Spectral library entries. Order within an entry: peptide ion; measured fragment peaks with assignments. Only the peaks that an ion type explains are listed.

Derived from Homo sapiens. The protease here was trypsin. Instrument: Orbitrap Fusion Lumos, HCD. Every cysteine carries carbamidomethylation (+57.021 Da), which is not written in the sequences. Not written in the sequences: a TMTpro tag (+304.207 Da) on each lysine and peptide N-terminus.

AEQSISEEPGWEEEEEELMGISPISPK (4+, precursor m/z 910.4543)
- (159.091,1380) imm(W)
- (183.149,1664) internal-PI-CO
- (185.092,611) internal-SP
- (199.071,1163) internal-SE-H2O
- (211.144,593) internal-PI
- (217.081,1027) internal-SE
- (241.082,776) internal-EE-H2O
- (259.092,1107) internal-EE
- (274.689,1030) y2++
- (298.176,1372) internal-ISP
- (305.214,693) intact tag
- (346.124,970) internal-SEE
- (376.251,958) b1+
- (423.274,1261) y5++
- (451.320,2851) y1+
- (466.788,583) y6++
- (470.203,1162) internal-EPGW
- (505.294,1466) b2+
- (548.372,9999) y2+
- (599.246,923) internal-PGWEE
- (633.352,2393) b3+
- (635.404,5437) y3+
- (702.374,2166) b4-H2O+
- (720.384,3502) b4+
- (748.488,757) y4+
- (805.476,773) a5+
- (815.455,1136) b5-H2O+
- (833.469,3064) b5+
- (845.541,5566) y5+
- (902.491,695) b6-H2O+
- (920.500,1315) b6+
- (932.572,3656) y6+
- (1031.531,865) b7-H2O+
- (1049.542,2032) b7+
- (1102.676,876) y8+
- (1160.575,726) b8-H2O+
- (1178.584,6987) b8+
- (1233.720,731) y9+
Estimated confidence: almost certain, 99%

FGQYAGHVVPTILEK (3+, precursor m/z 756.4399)
- (110.071,3515) imm(H)
- (136.075,756) imm(Y)
- (167.092,835) internal-GH-CO
- (181.097,304) internal-PT-H2O
- (195.087,241) internal-GH
- (199.107,217) internal-PT
- (237.134,233) internal-HV
- (294.155,236) internal-GHV
- (294.181,371) internal-PTI-H2O
- (305.214,430) intact tag
- (312.192,229) internal-PTI
- (451.320,3044) y1+
- (533.275,9999) b7++
- (562.352,265) y2-H2O+
- (580.362,2007) y2+
- (582.809,3347) b8++
- (632.344,1451) b9++
- (637.362,1205) b3+
- (693.446,2400) y3+
- (800.426,1027) b4+
- (806.529,920) y4+
- (871.463,1831) b5+
- (907.578,596) y5+
- (928.483,6855) b6+
- (986.620,286) y6-H2O+
- (1004.629,6542) y6+
- (1037.546,293) a7+
- (1065.542,959) b7+
- (1103.698,1214) y7+
- (1164.611,790) b8+
- (1202.764,273) y8+
- (1263.676,503) b9+
Estimated confidence: almost certain, 99%